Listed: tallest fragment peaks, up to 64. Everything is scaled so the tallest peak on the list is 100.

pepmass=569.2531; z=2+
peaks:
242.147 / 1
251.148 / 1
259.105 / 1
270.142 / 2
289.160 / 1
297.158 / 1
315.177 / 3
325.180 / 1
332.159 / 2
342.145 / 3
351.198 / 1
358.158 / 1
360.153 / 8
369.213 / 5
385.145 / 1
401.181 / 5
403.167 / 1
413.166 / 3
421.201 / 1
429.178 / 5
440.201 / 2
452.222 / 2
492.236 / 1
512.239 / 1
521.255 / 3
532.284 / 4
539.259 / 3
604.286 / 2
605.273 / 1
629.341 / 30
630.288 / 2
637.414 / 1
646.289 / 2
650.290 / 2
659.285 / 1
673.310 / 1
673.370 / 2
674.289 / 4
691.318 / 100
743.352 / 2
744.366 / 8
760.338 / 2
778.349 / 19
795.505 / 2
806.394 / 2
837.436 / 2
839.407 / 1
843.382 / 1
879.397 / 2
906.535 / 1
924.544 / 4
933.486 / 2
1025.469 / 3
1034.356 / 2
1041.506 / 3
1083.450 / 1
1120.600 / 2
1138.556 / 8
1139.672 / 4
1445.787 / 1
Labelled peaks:
* 778.349 = y6
* 360.153 = b3
* 342.145 = b3-H2O
* 650.290 = y5
* 760.338 = y6-H2O
* 332.159 = a3
Candidate: [-17.0265]-QTFQVTDC[+57.0215]R (85%); or something else (15%)
PTMs: cyclisation to pyroglutamate on the N-terminus and carbamidomethylation on C8
Formula: C47H72N14O17S
Error: -0.4 ppm
Intensity explained: 12%
Backbone bonds with an ion: 2 of 8
Protein: Transformation/transcription domain-associated protein (TRRAP, Q9Y4A5)
Species: Homo sapiens

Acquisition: Taxonomy: Homo sapiens. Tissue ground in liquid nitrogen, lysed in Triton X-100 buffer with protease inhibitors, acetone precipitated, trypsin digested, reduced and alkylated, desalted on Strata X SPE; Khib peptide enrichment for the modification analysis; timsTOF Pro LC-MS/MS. Proteolysis was carried out with trypsin. Source instrument: timsTOF Pro. The software merged each recognised isotope cluster into one peak at charge 1.